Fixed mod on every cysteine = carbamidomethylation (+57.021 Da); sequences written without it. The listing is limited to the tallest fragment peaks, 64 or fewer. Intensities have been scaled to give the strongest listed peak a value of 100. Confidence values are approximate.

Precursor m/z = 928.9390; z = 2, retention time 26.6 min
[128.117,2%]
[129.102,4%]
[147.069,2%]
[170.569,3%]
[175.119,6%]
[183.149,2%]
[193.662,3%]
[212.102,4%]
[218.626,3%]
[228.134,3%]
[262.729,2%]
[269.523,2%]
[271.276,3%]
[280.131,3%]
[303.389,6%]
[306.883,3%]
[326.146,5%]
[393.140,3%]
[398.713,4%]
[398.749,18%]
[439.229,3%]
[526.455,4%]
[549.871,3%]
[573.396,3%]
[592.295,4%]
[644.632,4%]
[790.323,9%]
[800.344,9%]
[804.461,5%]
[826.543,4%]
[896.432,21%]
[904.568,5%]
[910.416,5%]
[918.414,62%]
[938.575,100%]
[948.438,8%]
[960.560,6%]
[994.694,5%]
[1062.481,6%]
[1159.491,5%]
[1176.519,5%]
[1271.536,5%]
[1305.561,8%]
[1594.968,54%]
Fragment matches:
ion	m/z
y11+	1305.561
y8+	948.438
y9+	1062.481
y10+	1176.519
y10-NH3+	1159.491
y5+	592.295
y1-H2O+	129.102
b4+	439.229
a2+	183.149
Sequence: IPNNLENNNQNSEQTK
Chance of being right: 90%
Modified residues: none | Molecular formula: C74H121N25O31 | Calculated monoisotopic mass: 1855.8660 Da | Precursor mass error: -1.4 ppm | Share of listed intensity explained: 11% | Residues whose order the peaks leave open: I1-N4, N9-N11, S12-K16

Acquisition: The sample analysed here came from Schistosoma mansoni. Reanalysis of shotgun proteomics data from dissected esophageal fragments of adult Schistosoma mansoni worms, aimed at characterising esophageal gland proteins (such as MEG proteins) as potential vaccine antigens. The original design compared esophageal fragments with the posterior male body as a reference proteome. Sample details: material: esophageal fragment of adult worm; time: adult, 45 days after mouse infection. The enzyme used for digestion was trypsin. Mass spectrometer used: Q Exactive HF.